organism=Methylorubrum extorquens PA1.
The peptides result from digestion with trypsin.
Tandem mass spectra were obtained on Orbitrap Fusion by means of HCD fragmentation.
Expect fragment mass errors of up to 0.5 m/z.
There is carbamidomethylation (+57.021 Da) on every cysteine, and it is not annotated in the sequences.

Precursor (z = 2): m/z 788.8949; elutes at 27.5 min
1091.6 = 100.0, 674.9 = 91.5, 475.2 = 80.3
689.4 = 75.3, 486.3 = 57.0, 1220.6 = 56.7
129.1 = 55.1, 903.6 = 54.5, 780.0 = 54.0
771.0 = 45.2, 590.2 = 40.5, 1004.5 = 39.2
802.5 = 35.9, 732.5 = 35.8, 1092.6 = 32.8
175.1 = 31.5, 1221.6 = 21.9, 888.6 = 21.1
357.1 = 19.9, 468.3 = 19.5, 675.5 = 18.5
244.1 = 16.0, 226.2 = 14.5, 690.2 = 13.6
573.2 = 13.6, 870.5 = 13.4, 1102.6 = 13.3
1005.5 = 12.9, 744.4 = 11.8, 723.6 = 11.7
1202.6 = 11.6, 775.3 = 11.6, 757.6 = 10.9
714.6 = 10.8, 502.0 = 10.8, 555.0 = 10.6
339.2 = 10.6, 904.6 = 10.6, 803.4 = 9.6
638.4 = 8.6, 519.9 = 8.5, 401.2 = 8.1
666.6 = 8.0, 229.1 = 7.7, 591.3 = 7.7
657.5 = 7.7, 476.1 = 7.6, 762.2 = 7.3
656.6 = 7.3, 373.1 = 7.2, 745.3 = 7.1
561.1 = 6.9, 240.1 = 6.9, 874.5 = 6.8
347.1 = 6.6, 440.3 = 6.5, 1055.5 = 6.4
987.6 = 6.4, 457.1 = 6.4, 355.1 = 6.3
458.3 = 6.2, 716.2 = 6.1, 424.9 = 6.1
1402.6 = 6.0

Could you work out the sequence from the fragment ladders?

Precursor m/z = 788.8949, charge = 2+, neutral mass = 1575.775 Da.

For the y series, read from the C-terminus and start from water plus a proton (19.018):
y1 175.1: +156.1 = R
y3 347.1: +172.0 = possibly A + T, or D + G
y? 475.2: +128.1 = possibly K/Q, or A + G
y? 590.2: +115.0 = D
y? 689.4: +99.2 = V
y? 802.5: +113.1 = L/I
y? 903.6: +101.1 = T
y? 1004.5: +100.9 = T
y? 1091.6: +87.1 = S
y? 1220.6: +129.0 = E
Final y -> MH+: 356.2 = residues left unassigned

Here is the b series, read from the N-terminus and starting from a proton (1.007):
b2 229.1: +228.1 = possibly D + L/I, or E + V, or M + P, or N + N
b3 357.1: +128.0 = K/Q
b4 486.3: +129.2 = E
b? 775.3: +289.0 = possibly C(+57.02) + E
b? 888.6: +113.3 = L/I
b? 987.6: +99.0 = V
b? 1102.6: +115.0 = D
b? 1402.6: +300.0 = possibly H + Y, or N + W
How far from the last b ion to MH+ minus water? 156.2 = R

So far the sequence reads [gap 228.1](K/Q)ESTTLVD[gap 128.1][gap 172.0]R, with masses in place of the unread parts. Leu and Ile weigh the same, so both are written L.

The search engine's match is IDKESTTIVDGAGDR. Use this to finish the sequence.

ID weighs 228.111, for the gap of 228.1.
GA weighs 128.059, for the gap of 128.1.
GD weighs 172.048, for the gap of 172.0.
Calculated mass 1575.774 Da; observed 1575.775 Da.

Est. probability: 0.99
Fragment annotation: {"175.1": "y1 +R", "347.1": "y3 +GD", "475.2": "y5 +GA", "590.2": "y6 +D", "689.4": "y7 +V", "802.5": "y8 +I", "903.6": "y9 +T", "1004.5": "y10 +T", "1091.6": "y11 +S", "1220.6": "y12 +E", "674.9": "y13(2+) +K", "732.5": "y14(2+) +D", "229.1": "b2 +ID", "357.1": "b3 +K", "486.3": "b4 +E", "775.3": "b7 +STT", "888.6": "b8 +I", "987.6": "b9 +V", "1102.6": "b10 +D", "1402.6": "b14", "401.2": "y4-NH3", "457.1": "y5-H2O", "723.6": "y14-H2O(2+)", "339.2": "b3-H2O", "468.3": "b4-H2O", "657.5": "b6-NH3", "870.5": "b8-H2O", "573.2": "b5 or y6-NH3", "1202.6": "a12 or y12-H2O", "780.0": "p-H2O(2+)", "476.1": "y5 13C", "591.3": "y6 13C", "690.2": "y7 13C", "803.4": "y8 13C", "904.6": "y9 13C", "1005.5": "y10 13C", "1092.6": "y11 13C", "1221.6": "y12 13C"}